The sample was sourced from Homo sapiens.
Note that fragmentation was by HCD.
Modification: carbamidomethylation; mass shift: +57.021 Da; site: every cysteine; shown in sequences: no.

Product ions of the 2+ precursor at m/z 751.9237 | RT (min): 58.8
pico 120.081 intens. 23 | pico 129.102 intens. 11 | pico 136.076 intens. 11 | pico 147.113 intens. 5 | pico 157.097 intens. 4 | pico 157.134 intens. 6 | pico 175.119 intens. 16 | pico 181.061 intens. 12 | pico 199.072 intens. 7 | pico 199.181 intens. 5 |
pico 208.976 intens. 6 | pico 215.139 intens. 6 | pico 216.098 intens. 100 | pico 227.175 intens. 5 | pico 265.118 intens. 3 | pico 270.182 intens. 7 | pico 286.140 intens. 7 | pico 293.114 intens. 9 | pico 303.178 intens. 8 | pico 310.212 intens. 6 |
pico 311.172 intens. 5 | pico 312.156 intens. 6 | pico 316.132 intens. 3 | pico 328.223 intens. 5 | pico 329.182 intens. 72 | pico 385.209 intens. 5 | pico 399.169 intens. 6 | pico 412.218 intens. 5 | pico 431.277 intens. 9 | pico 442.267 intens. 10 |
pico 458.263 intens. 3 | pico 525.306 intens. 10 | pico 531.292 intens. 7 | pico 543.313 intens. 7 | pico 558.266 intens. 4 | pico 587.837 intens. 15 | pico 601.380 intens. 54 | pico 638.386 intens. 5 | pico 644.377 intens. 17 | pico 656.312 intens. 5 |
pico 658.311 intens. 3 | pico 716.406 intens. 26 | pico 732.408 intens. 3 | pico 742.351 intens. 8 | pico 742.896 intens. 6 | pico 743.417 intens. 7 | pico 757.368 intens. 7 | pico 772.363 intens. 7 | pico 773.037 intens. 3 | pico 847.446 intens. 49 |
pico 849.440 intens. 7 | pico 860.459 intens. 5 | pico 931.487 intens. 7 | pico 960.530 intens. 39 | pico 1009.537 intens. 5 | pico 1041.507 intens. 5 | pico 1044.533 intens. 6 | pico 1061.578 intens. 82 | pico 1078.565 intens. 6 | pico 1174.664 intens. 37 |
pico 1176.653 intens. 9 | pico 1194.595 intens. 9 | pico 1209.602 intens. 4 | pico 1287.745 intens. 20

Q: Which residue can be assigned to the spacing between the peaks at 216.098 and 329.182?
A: Between the peaks lies a gap of 113.084, matching leucine or isoleucine (L/I), for which the residue mass is 113.084.

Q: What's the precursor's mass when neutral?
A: From (m/z − 1.00728) × 2 we get 1501.833 Da.

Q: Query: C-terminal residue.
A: Arginine [R].

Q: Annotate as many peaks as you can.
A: 175.119 = y1 | 303.178 = y2 | 431.277 = y3 | 601.380 = y5 | 716.406 = y6 | 847.446 = y7 | 960.530 = y8 | 1061.578 = y9 | 531.292 = y9^2 | 1174.664 = y10 | 587.837 = y10^2 | 1287.745 = y11 | 644.377 = y11^2 | 216.098 = b2 | 329.182 = b3 | 442.267 = b4 | 543.313 = b5 | 199.072 = b2-NH3 | 311.172 = b3-H2O | 312.156 = b3-NH3 | 525.306 = b5-H2O | 638.386 = b6-H2O | 199.181 = internal LL-CO | 215.139 = internal LT | 227.175 = internal LL | 286.140 = internal DGL | 310.212 = internal LLT-H2O | 328.223 = internal LLT

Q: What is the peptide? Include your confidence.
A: SQLLTLMDGLKQR
Confidence in the match: near certain

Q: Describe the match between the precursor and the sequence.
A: Theoretical m/z = 751.9216, thus error = +2.8 ppm.

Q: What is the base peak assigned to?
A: mz=216.098; ion=b2; description=the first 2 residues (SQ), charge 1+